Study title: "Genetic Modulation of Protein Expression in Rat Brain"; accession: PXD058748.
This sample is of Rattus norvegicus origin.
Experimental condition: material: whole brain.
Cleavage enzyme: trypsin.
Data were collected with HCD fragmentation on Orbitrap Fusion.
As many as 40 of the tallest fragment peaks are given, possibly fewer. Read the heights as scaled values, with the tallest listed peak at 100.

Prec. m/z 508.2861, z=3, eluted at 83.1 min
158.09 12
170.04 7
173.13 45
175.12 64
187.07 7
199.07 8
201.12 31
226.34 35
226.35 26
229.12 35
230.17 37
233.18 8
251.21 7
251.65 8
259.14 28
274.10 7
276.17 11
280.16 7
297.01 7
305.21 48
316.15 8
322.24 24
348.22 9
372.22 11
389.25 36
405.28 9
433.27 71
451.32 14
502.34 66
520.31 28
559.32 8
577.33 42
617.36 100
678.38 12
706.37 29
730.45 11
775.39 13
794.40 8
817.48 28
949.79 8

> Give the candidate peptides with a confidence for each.
[+304.2071]-QSGESIDIITR - high

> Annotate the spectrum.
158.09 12 y1-NH3
170.04 7 none
173.13 45 internal SI-CO
175.12 64 y1
187.07 7 internal GE
199.07 8 none
201.12 31 internal SI
226.34 35 none
226.35 26 none
229.12 35 internal ID
230.17 37 none
233.18 8 none
251.21 7 none
251.65 8 none
259.14 28 y2-NH3
274.10 7 internal SGE
276.17 11 y2
280.16 7 none
297.01 7 none
305.21 48 tag ion
316.15 8 internal SID
322.24 24 none
348.22 9 none
372.22 11 y3-NH3
389.25 36 y3
405.28 9 a1
433.27 71 b1
451.32 14 none
502.34 66 y4
520.31 28 b2
559.32 8 b3-H2O
577.33 42 b3
617.36 100 y5
678.38 12 a4
706.37 29 b4
730.45 11 y6
775.39 13 b5-H2O
794.40 8 none
817.48 28 y7
949.79 8 none

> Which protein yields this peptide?
DNA damage-binding protein 1 (Ddb1, Q9ESW0), residues 93 to 103.